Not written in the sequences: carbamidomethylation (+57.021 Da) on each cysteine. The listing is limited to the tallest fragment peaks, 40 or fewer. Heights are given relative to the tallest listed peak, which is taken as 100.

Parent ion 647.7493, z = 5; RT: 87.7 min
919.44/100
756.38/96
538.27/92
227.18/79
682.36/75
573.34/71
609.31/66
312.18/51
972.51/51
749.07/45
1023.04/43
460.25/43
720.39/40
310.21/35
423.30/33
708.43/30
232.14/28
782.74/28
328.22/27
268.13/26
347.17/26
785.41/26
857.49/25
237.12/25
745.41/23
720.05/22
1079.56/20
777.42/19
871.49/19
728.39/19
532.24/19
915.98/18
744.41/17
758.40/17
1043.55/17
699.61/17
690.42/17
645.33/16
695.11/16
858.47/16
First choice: LLTLPSTYTSITNDQVKAVAAKYFAPEHR (confidence 90%)
Molecular formula: C147H232N38O44 | Monoisotopic mass: 3233.7085 Da | Error: +0.5 ppm | Explained intensity: 67% | Bond coverage: 13 of 28 | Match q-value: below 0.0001 | Organism: Myxococcus xanthus | Observed mass: 3233.710 Da | Residues whose order the peaks leave open: L4-Y8, N13-V16, K17-K22, P26-E27, H28-R29
Fragment matches:
* 312.18 = y2
* 538.27 = y4
* 609.31 = y5
* 756.38 = y6
* 919.44 = y7
* 744.41 = y13 2+
* 972.51 = y17 2+
* 1023.04 = y18 2+
* 682.36 = y18 3+
* 1079.56 = y19 2+
* 720.05 = y19 3+
* 749.07 = y20 3+
* 782.74 = y21 3+
* 227.18 = b2
* 328.22 = b3
* 310.21 = b3-H2O
* 423.30 = b4-H2O
* 708.43 = b7-H2O
* 871.49 = b8-H2O
* 720.39 = y19 3+ isotope

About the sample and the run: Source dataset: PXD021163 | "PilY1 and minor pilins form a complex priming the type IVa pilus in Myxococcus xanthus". The biological source of the sample is Myxococcus xanthus DK 1622. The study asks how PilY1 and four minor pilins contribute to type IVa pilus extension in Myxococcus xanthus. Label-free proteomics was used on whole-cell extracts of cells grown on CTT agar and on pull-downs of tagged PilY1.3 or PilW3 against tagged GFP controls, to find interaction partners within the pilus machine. Sample conditions: strain: DK1622 derivative. Proteins were cut into peptides with trypsin. For these measurements the instrument was Q Exactive.